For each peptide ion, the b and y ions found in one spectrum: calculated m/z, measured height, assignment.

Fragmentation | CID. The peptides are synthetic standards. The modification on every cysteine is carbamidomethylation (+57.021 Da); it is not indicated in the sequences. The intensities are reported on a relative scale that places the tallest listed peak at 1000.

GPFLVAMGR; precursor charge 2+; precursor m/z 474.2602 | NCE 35
```
434.218,1000 (y4);
533.286,940 (y5);
514.302,600 (b5);
415.234,350 (b4);
646.370,330 (y6);
363.181,290 (y3);
585.340,230 (b6);
302.150,200 (b3);
793.439,130 (y7);
232.140,110 (y2);
716.380,110 (b7);
397.223,80 (y7^2+);
155.081,40 (b2);
445.749,40 (y8^2+);
175.119,20 (y1);
217.613,20 (y4^2+);
773.401,20 (b8)
```

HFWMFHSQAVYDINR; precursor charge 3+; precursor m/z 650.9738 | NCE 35
```
833.893,1000 (y13^2+);
907.428,600 (y14^2+);
586.758,490 (b9^2+);
680.336,420 (y5);
636.293,300 (b10^2+);
775.338,300 (b12^2+);
285.135,260 (b2);
850.442,260 (y7);
402.246,220 (y3);
779.405,220 (y6);
551.240,200 (b8^2+);
487.211,150 (b7^2+);
443.694,140 (b6^2+);
602.254,140 (b4);
749.323,140 (b5);
1065.532,120 (y9);
517.273,100 (y4);
675.333,90 (y11^2+);
886.382,90 (b6);
978.500,70 (y8);
740.854,60 (y12^2+);
717.824,50 (b11^2+);
471.214,40 (b3);
888.901,40 (b14^2+);
301.631,30 (b4^2+);
533.270,30 (y9^2+);
831.880,30 (b13^2+);
1202.591,30 (y10);
289.162,20 (y2);
973.414,20 (b7)
```

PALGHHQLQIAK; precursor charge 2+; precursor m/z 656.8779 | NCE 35
```
583.825,1000 (b11^2+);
491.764,709 (b9^2+);
572.377,709 (y5);
837.494,709 (y7);
548.307,677 (b10^2+);
1095.606,419 (b10);
608.352,355 (y11^2+);
613.320,355 (b6);
476.262,323 (b5);
854.463,323 (b8);
982.522,323 (b9);
1031.574,323 (y9);
974.553,258 (y8);
1166.643,258 (b11);
700.435,226 (y6);
487.780,194 (y8^2+);
741.379,194 (b7);
331.234,161 (y3);
218.150,129 (y2);
459.293,129 (y4);
516.291,129 (y9^2+);
427.735,97 (b8^2+);
282.181,65 (b3);
339.203,65 (b4);
419.251,65 (y7^2+);
1144.659,65 (y10)
```

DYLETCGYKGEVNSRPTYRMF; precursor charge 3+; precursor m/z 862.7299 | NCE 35
```
1033.483,1000 (y17^2+);
1098.004,740 (y18^2+);
982.959,630 (y16^2+);
902.944,570 (y15^2+);
1154.546,280 (y19^2+);
792.901,260 (y13^2+);
728.854,250 (y12^2+);
635.822,190 (y10^2+);
814.392,180 (y6);
874.433,110 (y14^2+);
279.098,80 (b2);
1145.531,50 (b19^2+);
392.182,40 (b3);
700.343,40 (y11^2+);
1316.546,40 (b11);
521.224,30 (b4);
586.287,30 (y9^2+);
886.899,30 (b15^2+);
1002.387,30 (b8);
622.272,20 (b5);
765.332,20 (b13^2+);
782.303,20 (b6);
808.849,20 (b14^2+);
839.324,20 (b7);
985.949,20 (b17^2+);
529.266,10 (y8^2+);
594.255,10 (b10^2+)
```

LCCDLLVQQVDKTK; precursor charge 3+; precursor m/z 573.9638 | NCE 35
```
723.885,1000 (y12^2+);
803.900,420 (y13^2+);
274.122,70 (b2);
643.869,70 (y11^2+);
376.255,50 (y3);
775.348,50 (b6);
586.356,30 (y10^2+);
662.264,30 (b5);
718.409,30 (y6);
846.468,30 (y7);
473.272,20 (y8^2+);
491.282,20 (y4);
529.814,20 (y9^2+);
590.351,20 (y5);
874.416,20 (b7);
246.145,10 (y4^2+);
549.180,10 (b4);
945.536,10 (y8)
```